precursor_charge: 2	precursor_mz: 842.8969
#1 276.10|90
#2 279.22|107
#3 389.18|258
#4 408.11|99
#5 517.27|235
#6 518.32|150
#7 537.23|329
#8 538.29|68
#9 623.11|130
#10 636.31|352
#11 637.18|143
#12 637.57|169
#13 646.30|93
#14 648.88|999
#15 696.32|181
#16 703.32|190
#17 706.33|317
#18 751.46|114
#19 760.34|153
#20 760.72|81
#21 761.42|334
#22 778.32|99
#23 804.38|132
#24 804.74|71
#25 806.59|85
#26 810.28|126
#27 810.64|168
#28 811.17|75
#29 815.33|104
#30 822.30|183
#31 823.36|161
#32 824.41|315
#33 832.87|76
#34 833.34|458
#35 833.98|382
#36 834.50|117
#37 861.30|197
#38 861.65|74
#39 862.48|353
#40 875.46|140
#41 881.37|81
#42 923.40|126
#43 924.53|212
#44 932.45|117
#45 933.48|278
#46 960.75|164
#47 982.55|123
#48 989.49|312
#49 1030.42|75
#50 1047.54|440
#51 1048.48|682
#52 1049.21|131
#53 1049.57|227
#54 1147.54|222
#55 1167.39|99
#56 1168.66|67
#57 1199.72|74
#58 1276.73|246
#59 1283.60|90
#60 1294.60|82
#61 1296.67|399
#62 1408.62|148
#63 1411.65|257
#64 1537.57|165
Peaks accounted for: 389.18 is b3; 517.27 is y4; 646.30 is y5; 648.88 is y12++; 696.32 is b6; 703.32 is y6; 706.33 is y13++; 804.38 is y7; 810.28 is b7; 833.98 is prec-H2O++; 875.46 is y8; 881.37 is b8; 982.55 is b9; 989.49 is y9; 1168.66 is b11; 1199.72 is y11; 1283.60 is b12; 1296.67 is y12; 1411.65 is y13 or b13
Peptide matches: {"LC(cam)DPPLNATGEDQVR": 0.99}
Precursor error: -5.6 ppm; Share of listed intensity explained: 35%; Backbone bonds with an ion: 10 of 14; Taxon: Prymnesium parvum; Observed mass: 1683.779 Da; Stretches of unproven order: L1-C2, P5-L6, Q13-R15

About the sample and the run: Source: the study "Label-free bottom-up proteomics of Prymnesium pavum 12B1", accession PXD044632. Material from Prymnesium parvum was analysed. The sample: strain: 12B1; material: lyophilized cell pellet; extract: tryptic peptides (urea/SDS lysate). Protease: trypsin. Precursors were fragmented using CID; instrument: Orbitrap Fusion. The fragment scans are low resolution (about ±0.5 m/z).